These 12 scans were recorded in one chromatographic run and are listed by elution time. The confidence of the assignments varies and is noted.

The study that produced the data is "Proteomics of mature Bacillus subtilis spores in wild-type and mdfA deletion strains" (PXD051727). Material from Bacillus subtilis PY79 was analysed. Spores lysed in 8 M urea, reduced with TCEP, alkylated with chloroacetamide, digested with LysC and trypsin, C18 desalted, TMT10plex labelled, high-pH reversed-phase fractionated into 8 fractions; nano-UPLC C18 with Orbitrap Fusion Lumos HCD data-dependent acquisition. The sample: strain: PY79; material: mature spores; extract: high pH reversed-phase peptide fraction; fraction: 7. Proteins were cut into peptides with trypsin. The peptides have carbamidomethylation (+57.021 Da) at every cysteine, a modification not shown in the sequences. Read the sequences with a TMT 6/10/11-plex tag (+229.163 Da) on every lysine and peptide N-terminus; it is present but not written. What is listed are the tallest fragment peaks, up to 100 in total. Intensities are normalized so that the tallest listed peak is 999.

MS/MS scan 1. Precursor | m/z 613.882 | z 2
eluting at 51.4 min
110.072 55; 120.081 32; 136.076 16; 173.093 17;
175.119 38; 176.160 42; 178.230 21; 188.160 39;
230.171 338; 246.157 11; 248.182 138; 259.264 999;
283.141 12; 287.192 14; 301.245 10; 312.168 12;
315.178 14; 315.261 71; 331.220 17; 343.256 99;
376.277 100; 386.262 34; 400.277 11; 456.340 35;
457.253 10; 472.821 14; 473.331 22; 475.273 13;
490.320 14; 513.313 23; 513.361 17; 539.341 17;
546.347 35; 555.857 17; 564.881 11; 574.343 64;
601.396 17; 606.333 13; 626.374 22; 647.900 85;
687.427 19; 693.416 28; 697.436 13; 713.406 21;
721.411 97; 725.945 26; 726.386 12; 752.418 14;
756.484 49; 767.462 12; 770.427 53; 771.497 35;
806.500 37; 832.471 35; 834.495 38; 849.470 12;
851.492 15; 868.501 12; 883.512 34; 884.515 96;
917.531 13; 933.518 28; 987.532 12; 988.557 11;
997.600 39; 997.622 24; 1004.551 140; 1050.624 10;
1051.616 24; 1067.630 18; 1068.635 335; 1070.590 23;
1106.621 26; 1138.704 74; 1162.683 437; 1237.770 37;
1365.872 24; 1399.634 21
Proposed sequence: LLGSSYK picked at isotope +1
Chance of being right: 0.90
Lower-ranked matches: none found
Mods: only the fixed ones | Protein: Spore coat polysaccharide biosynthesis protein SpsE (spsE, P39625) | Location: 283-289 | Organism: Bacillus subtilis
Matched peaks: 376.28 y1, 539.34 y2, 626.37 y3, 713.41 y4, 770.43 y5, 883.51 y6, 343.26 b1, 456.34 b2, 513.36 b3, 687.43 b5, 752.42 y5-H2O, 315.26 a1, 136.08 imm(Y), 230.17 cleaved tag, 884.52 y6 isotope

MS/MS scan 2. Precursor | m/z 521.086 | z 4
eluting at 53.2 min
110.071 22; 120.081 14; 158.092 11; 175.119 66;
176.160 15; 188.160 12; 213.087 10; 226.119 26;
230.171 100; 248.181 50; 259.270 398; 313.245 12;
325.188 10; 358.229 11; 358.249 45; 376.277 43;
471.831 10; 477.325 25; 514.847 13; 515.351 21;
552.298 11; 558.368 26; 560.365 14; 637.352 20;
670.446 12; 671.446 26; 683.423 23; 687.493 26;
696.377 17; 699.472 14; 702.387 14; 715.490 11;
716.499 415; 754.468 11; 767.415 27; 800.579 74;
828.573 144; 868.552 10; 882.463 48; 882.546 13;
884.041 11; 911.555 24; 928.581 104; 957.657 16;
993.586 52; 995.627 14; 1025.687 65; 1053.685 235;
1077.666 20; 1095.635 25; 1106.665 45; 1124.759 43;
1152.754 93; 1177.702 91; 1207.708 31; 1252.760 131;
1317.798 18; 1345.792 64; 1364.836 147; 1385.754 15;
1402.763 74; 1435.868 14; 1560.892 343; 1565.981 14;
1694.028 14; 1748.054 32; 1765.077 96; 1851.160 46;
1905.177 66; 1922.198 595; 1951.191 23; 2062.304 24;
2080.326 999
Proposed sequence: QKLPQVPDALKR picked at isotope +1
Chance of being right: 0.99
Lower-ranked matches: none found
Mods: only the fixed ones | Protein: Uncharacterized protein YfhD (yfhD, O31572) | Location: 15-26 | Organism: Bacillus subtilis
Matched peaks: 175.12 y1, 716.50 y4, 928.58 y6, 1252.76 y9, 683.42 y10^2, 358.23 b1, 715.49 b2, 358.25 b2^2, 828.57 b3, 1053.69 b5, 1152.75 b6, 1364.84 b8, 1435.87 b9, 158.09 y1-NH3, 515.35 y2-NH3, 699.47 y4-NH3, 911.56 y6-NH3, 687.49 a2, 800.58 a3, 1025.69 a5, 1124.76 a6, 2080.33 precursor, 325.19 int PQV, 754.47 int PDALK, 230.17 cleaved tag

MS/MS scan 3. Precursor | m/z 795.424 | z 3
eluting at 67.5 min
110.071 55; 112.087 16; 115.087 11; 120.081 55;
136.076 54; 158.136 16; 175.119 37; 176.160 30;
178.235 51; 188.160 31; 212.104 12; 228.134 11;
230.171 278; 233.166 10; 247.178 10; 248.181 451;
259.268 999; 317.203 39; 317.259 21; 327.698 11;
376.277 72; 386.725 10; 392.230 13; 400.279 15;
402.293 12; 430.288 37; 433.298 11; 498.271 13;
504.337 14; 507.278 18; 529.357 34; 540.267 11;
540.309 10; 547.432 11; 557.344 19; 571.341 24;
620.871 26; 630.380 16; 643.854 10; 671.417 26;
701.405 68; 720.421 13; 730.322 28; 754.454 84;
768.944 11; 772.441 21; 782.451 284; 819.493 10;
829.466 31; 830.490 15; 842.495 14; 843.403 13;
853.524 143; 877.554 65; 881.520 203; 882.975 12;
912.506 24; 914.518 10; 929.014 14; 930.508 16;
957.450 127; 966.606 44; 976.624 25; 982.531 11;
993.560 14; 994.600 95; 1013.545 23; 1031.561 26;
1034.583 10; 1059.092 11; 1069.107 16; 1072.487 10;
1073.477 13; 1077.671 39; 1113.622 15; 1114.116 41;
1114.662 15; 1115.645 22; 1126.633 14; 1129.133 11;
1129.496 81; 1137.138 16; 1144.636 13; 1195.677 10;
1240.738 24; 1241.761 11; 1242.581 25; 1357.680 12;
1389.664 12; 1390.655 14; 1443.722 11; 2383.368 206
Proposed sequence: RGNPQVIFIGN(deam)NISSSYMR picked at isotope +1
Chance of being right: 0.90
Lower-ranked matches: none found
Mods: deamidation on N11 | Protein: Glucose-6-phosphate isomerase (pgi, P80860) | Location: 108-126 | Organism: Bacillus subtilis
Matched peaks: 175.12 y1, 730.32 y6, 843.40 y7, 957.45 y8, 1072.49 y9, 1129.50 y10, 1242.58 y11, 1389.66 y12, 557.34 b3, 327.70 b4^2, 782.45 b5, 881.52 b6, 994.60 b7, 571.34 b8^2, 540.31 b3-NH3, 754.45 a5, 853.52 a6, 966.61 a7, 112.09 imm(R-NH3), 120.08 imm(F), 136.08 imm(Y), 230.17 cleaved tag

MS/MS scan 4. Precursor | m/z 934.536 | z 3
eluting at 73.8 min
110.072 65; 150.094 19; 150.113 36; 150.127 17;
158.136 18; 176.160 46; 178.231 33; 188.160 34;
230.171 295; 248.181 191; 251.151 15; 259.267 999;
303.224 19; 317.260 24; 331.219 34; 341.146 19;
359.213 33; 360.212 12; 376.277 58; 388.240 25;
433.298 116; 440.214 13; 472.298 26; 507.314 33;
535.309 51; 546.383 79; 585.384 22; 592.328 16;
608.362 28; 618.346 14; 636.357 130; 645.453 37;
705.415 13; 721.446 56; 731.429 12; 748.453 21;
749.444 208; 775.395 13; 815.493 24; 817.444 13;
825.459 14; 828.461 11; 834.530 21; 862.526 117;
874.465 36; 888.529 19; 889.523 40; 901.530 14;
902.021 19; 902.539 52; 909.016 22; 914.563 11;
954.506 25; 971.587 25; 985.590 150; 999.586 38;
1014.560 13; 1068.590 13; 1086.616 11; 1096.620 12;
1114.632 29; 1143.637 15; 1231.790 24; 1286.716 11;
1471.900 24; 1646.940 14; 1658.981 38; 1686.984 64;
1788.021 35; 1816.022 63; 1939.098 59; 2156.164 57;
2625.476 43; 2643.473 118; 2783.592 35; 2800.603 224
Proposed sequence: TGFTLIHSGWKEPNEVIGK picked at isotope +1
Chance of being right: 0.99
Lower-ranked matches: none found
Mods: only the fixed ones | Protein: Uncharacterized protein YndB (yndB, O31806) | Location: 96-114 | Organism: Bacillus subtilis
Matched peaks: 376.28 y1, 433.30 y2, 546.38 y3, 645.45 y4, 985.59 y7, 1114.63 y8, 1471.90 y9, 1939.10 y13, 331.22 b1, 388.24 b2, 535.31 b3, 636.36 b4, 749.44 b5, 862.53 b6, 999.59 b7, 1086.62 b8, 1143.64 b9, 1686.98 b11, 1816.02 b12, 2156.16 b15, 1096.62 y8-H2O, 618.35 b4-H2O, 731.43 b5-H2O, 303.22 a1, 507.31 a3, 608.36 a4, 721.45 a5, 834.53 a6, 971.59 a7, 1658.98 a11, 1788.02 a12, 2800.60 precursor, 341.15 int EPN, 440.21 int PNEV, 110.07 imm(H), 230.17 cleaved tag

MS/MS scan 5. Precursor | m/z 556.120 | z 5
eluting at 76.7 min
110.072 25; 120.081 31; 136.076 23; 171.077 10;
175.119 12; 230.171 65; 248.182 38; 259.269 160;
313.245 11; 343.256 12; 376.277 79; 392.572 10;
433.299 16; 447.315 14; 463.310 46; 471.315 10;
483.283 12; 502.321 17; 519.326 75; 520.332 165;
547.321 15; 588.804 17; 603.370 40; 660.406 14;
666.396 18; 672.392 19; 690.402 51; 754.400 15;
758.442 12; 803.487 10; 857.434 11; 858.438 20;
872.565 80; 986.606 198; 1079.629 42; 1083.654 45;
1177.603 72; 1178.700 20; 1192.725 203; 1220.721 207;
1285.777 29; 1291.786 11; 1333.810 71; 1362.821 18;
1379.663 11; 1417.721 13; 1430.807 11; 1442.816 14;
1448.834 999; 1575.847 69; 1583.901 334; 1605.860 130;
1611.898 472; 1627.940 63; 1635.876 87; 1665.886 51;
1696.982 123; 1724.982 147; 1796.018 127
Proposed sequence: LGKDNPHLDYIAILSM(ox)GSK picked at isotope +1
Chance of being right: 0.99
Lower-ranked matches: none found
Mods: oxidation on M16 | Protein: Oligoribonuclease NrnB (nrnB, O31824) | Location: 240-258 | Organism: Bacillus subtilis
Matched peaks: 376.28 y1, 463.31 y2, 520.33 y3, 754.40 y5, 343.26 b1, 872.57 b4, 986.61 b5, 1083.65 b6, 1220.72 b7, 1333.81 b8, 1448.83 b9, 1611.90 b10, 1724.98 b11, 1796.02 b12, 502.32 y3-H2O, 603.37 y4-CH4SO, 690.40 y5-CH4SO, 803.49 y6-CH4SO, 1192.73 a7, 1583.90 a10, 1696.98 a11, 110.07 imm(H), 136.08 imm(Y), 230.17 cleaved tag

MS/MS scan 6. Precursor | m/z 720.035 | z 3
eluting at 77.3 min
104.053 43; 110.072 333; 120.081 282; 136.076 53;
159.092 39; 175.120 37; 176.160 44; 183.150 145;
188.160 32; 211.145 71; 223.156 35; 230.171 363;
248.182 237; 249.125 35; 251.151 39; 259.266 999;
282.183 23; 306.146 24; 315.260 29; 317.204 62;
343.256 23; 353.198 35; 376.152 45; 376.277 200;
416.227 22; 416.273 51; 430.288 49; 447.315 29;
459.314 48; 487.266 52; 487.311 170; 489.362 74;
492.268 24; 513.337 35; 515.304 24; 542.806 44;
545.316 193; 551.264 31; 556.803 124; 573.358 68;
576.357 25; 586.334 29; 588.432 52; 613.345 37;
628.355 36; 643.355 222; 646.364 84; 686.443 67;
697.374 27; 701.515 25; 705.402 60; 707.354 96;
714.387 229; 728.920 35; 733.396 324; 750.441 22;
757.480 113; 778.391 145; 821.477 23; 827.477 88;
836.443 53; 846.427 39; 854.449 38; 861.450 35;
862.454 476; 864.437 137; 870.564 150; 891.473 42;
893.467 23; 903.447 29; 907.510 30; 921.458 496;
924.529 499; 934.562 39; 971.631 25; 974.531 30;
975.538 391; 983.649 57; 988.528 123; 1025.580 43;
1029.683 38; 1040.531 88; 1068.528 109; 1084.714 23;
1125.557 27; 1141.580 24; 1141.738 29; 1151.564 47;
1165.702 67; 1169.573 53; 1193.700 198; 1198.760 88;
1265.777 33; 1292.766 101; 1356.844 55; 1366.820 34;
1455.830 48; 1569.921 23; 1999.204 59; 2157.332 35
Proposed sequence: SIDTSMGFTPLAGVAM(ox)GTR picked at isotope +1
Chance of being right: 0.99
Lower-ranked matches: none found
Mods: oxidation on M16 | Protein: Acetate kinase (ackA, P37877) | Location: 221-239 | Organism: Bacillus subtilis
Matched peaks: 175.12 y1, 551.26 y5, 707.35 y7, 778.39 y8, 891.47 y9, 988.53 y10, 317.20 b1, 430.29 b2, 545.32 b3, 646.36 b4, 733.40 b5, 864.44 b6, 921.46 b7, 1068.53 b8, 1169.57 b9, 416.23 y4-CH4SO, 487.27 y5-CH4SO, 586.33 y6-CH4SO, 643.36 y7-CH4SO, 714.39 y8-CH4SO, 827.48 y9-CH4SO, 924.53 y10-CH4SO, 1025.58 y11-CH4SO, 628.36 b4-H2O, 846.43 b6-H2O, 903.45 b7-H2O, 1151.56 b9-H2O, 705.40 a5, 836.44 a6, 893.47 a7, 1040.53 a8, 1141.58 a9, 282.18 int PLA, 306.15 int GFT, 104.05 imm(M), 120.08 imm(F), 230.17 cleaved tag

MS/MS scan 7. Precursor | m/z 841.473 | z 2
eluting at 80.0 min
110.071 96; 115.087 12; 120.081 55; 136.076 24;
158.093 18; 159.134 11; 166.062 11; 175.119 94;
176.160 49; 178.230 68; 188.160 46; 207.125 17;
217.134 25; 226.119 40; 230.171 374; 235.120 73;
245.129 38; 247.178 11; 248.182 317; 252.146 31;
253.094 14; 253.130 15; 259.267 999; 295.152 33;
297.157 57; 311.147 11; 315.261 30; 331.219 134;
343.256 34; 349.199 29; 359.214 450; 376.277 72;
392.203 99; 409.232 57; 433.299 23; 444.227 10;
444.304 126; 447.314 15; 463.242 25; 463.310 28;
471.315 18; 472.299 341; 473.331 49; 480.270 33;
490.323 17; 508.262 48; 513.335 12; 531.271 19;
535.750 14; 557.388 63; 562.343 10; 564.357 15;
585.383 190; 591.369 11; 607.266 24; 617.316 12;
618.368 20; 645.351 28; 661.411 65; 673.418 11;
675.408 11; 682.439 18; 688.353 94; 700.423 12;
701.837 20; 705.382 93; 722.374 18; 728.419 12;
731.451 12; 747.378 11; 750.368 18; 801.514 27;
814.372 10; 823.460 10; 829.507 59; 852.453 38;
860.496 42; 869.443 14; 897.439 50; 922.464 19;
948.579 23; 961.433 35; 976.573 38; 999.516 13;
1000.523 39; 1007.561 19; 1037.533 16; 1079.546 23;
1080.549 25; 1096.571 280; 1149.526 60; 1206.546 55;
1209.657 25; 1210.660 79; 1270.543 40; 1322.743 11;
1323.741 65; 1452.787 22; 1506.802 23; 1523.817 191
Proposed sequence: ELLPFFPQAPHR picked at isotope +1
Chance of being right: 0.99
Lower-ranked matches: none found
Mods: only the fixed ones | Protein: Spore coat protein F (cotF, P23261) | Location: 58-69 | Organism: Bacillus subtilis
Matched peaks: 175.12 y1, 409.23 y3, 480.27 y4, 705.38 y6, 852.45 y7, 999.52 y8, 1096.57 y9, 1209.66 y10, 1322.74 y11, 359.21 b1, 472.30 b2, 585.38 b3, 682.44 b4, 829.51 b5, 976.57 b6, 158.09 y1-NH3, 295.15 y2-NH3, 392.20 y3-NH3, 463.24 y4-NH3, 688.35 y6-NH3, 1079.55 y9-NH3, 331.22 a1, 444.30 a2, 557.39 a3, 801.51 a5, 948.58 a6, 297.16 int PQA, 444.23 int FPQA, 531.27 int PQAPH, 110.07 imm(H), 120.08 imm(F), 230.17 cleaved tag, 1000.52 y8 isotope, 1080.55 y9-NH3 isotope, 1210.66 y10 isotope, 1323.74 y11 isotope

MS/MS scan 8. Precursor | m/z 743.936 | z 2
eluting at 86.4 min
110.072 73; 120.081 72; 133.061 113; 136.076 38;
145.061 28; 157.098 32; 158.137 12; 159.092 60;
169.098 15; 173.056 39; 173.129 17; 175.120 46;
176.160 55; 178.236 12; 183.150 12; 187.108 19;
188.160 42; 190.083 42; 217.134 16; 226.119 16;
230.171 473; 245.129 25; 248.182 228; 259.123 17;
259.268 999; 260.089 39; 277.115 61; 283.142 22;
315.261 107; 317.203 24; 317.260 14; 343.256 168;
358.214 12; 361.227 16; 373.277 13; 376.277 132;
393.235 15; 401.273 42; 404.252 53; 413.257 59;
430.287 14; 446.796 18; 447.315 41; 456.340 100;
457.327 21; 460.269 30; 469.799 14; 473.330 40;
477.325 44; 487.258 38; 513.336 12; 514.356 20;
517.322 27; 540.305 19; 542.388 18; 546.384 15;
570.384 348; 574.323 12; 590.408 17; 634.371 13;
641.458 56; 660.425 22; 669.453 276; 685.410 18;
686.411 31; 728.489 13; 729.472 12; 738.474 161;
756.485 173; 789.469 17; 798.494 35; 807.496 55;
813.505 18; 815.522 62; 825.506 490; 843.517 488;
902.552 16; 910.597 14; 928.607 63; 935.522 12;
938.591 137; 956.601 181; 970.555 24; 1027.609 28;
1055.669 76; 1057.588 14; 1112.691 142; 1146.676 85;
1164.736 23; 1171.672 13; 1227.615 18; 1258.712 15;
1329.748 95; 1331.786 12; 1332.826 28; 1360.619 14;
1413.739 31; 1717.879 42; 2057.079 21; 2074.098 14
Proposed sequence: SLSPALIDVWR picked at isotope +1
Chance of being right: 0.50
Lower-ranked matches: something else [0.50]
Matched peaks: 175.12 y1, 460.27 y3, 317.20 b1, 430.29 b2, 517.32 b3, 685.41 b5, 798.49 b6, 159.09 imm(W), 230.17 cleaved tag, 686.41 b5 isotope

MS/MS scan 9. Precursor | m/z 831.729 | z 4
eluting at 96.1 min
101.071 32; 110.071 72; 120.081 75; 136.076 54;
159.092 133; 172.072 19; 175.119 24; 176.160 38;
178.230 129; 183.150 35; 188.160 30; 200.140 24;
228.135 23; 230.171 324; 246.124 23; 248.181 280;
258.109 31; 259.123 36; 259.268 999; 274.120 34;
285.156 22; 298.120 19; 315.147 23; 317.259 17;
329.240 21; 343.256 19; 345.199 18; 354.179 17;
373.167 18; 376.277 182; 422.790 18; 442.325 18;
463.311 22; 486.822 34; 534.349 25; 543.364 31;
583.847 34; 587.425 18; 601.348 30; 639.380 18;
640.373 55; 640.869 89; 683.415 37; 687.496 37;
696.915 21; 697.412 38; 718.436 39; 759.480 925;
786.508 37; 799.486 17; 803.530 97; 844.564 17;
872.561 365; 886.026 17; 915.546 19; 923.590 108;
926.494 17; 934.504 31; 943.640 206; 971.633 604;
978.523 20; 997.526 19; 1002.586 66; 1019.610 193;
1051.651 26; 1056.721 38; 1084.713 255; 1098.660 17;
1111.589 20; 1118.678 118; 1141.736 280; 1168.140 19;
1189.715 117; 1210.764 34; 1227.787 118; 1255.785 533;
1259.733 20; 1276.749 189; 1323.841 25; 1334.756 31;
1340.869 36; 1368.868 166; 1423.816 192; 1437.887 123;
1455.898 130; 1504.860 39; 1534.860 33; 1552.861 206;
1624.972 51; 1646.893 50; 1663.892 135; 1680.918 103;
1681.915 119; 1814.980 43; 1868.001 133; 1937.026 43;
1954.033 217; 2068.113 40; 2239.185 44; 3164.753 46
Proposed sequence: KGDIVIGNLSWQEFSAVSESALRK picked at isotope +2
Chance of being right: 0.95
Lower-ranked matches: none found
Mods: only the fixed ones | Protein: Putative NADP-dependent oxidoreductase YfmJ (yfmJ, O34812) | Location: 88-111 | Organism: Bacillus subtilis
Matched peaks: 376.28 y1, 803.53 y5, 1019.61 y7, 1118.68 y8, 1189.72 y9, 1276.75 y10, 1423.82 y11, 1552.86 y12, 1680.92 y13, 1954.03 y15, 587.43 b1, 759.48 b3, 872.56 b4, 971.63 b5, 1084.71 b6, 1141.74 b7, 1255.79 b8, 1368.87 b9, 1455.90 b10, 786.51 y5-NH3, 915.55 y6-NH3, 1002.59 y7-NH3, 1534.86 y12-H2O, 1663.89 y13-NH3, 534.35 b6-NH3^2, 1437.89 b10-H2O, 844.56 a4, 943.64 a5, 1056.72 a6, 1227.79 a8, 1340.87 a9, 172.07 int GN, 200.14 int NL-CO, 228.14 int NL, 246.12 int SW-CO, 258.11 int QE, 274.12 int SW, 285.16 int IGN, 315.15 int WQ, 101.07 imm(Q), 120.08 imm(F), 159.09 imm(W), 230.17 cleaved tag, 1681.92 y13 isotope

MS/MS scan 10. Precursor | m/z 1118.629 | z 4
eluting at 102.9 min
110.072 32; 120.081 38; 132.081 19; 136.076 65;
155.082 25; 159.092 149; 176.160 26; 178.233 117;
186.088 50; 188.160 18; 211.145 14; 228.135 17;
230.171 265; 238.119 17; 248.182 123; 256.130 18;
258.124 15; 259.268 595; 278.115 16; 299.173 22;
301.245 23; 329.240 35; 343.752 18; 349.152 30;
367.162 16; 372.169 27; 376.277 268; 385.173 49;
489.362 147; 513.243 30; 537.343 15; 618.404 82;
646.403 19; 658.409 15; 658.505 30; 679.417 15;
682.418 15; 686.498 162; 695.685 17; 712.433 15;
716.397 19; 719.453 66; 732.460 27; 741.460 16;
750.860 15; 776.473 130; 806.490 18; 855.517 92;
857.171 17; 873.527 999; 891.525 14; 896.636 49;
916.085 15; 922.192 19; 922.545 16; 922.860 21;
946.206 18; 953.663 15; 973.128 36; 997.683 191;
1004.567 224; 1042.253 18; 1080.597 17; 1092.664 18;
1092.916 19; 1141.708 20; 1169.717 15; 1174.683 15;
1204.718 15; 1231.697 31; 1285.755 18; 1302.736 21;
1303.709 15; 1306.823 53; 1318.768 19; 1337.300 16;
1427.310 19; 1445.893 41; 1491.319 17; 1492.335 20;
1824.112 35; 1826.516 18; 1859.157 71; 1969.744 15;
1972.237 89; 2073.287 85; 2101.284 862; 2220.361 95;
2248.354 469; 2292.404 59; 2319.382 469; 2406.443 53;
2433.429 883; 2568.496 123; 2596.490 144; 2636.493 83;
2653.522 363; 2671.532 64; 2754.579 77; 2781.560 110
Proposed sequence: VKPLTPPDRPVLSIEFANYGQAEWANLMPGTEIK picked at isotope +2
Chance of being right: 0.85
Lower-ranked matches: something else [0.15]
Mods: only the fixed ones | Protein: D-aminopeptidase (dppA, P26902) | Location: 208-241 | Organism: Bacillus subtilis
Matched peaks: 376.28 y1, 489.36 y2, 618.40 y3, 719.45 y4, 776.47 y5, 873.53 y6, 1004.57 y7, 1231.70 y9, 1302.74 y10, 329.24 b1, 686.50 b2, 343.75 b2^2, 896.64 b4, 997.68 b5, 1306.82 b8, 1859.16 b13, 1972.24 b14, 2101.28 b15, 2248.35 b16, 2319.38 b17, 2433.43 b18, 2596.49 b19, 2653.52 b20, 2781.56 b21, 855.52 y6-H2O, 1445.89 b9-NH3, 2636.49 b20-NH3, 301.25 a1, 658.51 a2, 2073.29 a15, 2220.36 a16, 2568.50 a19, 155.08 int PG, 186.09 int AN, 211.15 int PL, 228.14 int NL, 238.12 int PGT-H2O, 256.13 int PGT, 258.12 int WA, 278.12 int NY, 299.17 int ANL, 349.15 int ANY, 372.17 int WAN, 385.17 int PGTE, 120.08 imm(F), 136.08 imm(Y), 159.09 imm(W), 230.17 cleaved tag

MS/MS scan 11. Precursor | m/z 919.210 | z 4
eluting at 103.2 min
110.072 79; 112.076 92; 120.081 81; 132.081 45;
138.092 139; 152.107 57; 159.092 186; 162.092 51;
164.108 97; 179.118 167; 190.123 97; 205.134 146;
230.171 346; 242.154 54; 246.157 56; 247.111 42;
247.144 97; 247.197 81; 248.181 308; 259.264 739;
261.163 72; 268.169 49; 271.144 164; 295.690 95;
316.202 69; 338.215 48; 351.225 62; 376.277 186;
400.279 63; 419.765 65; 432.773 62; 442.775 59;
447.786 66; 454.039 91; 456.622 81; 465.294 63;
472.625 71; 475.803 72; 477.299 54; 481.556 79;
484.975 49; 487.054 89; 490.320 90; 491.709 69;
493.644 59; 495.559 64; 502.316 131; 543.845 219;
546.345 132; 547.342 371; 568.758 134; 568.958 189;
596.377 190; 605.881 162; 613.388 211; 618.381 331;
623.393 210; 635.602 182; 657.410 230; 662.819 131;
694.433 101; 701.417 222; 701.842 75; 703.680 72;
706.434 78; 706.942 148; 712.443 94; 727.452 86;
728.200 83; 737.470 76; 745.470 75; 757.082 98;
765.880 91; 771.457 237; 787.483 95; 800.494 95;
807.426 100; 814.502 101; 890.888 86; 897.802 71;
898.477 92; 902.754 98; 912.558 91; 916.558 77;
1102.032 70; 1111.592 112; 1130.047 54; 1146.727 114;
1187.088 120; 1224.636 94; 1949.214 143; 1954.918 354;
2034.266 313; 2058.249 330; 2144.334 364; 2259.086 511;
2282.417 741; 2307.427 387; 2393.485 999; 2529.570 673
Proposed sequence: GILSGNPQDEPMHYGEVFGLWSYVM(ox)AGNK picked at isotope +3
Chance of being right: 0.80
Lower-ranked matches: GILSGNPQDEPM(ox)HYGEVFGLWSYVMAGNK picked at isotope +3 [0.05]; something else [0.15]
Protein: Uncharacterized protein YvdQ (yvdQ, O06998) | Location: 2-30 | Organism: Bacillus subtilis
Matched peaks (best match): 376.28 y1, 490.32 y2, 547.34 y3, 618.38 y4, 1102.03 y17^2, 400.28 b2, 657.41 b5, 771.46 b6, 1111.59 b9, 1954.92 b16, 701.42 y5-CH4SO, 110.07 imm(H), 120.08 imm(F), 159.09 imm(W), 230.17 cleaved tag

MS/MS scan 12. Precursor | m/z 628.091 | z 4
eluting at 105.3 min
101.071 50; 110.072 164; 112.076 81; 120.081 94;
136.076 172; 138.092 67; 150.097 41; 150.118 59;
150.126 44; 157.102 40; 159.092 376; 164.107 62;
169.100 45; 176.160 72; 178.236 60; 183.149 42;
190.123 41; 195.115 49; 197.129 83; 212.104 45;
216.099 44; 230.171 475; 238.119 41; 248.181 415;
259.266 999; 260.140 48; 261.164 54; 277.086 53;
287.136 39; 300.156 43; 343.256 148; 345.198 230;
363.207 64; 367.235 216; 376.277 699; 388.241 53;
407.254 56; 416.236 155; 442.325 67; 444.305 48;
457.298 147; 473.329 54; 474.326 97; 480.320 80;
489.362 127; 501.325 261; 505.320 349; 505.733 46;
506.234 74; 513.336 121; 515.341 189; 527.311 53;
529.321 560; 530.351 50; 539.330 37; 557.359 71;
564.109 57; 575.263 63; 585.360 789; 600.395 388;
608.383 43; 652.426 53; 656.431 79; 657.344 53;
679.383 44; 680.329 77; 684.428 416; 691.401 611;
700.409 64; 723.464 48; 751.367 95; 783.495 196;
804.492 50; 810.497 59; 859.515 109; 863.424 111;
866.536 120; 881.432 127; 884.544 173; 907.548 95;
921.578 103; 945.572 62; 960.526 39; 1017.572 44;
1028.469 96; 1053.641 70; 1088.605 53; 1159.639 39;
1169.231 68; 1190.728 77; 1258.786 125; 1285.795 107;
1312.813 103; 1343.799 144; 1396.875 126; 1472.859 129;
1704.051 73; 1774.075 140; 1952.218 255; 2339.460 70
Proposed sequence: INQVVTWSQAAM(ox)EIWEK picked at isotope +2
Chance of being right: 0.80
Lower-ranked matches: INQVVTW(ox)SQAAMEIWEK picked at isotope +2 [0.15]
Protein: UPF0478 protein YtxG (ytxG, P40779) | Location: 115-131 | Organism: Bacillus subtilis
Matched peaks (best match): 376.28 y1, 505.32 y2, 691.40 y3, 804.49 y4, 343.26 b1, 457.30 b2, 585.36 b3, 684.43 b4, 783.50 b5, 884.54 b6, 866.54 b6-H2O, 557.36 a3, 656.43 a4, 287.14 int SQA, 101.07 imm(Q), 159.09 imm(W), 230.17 cleaved tag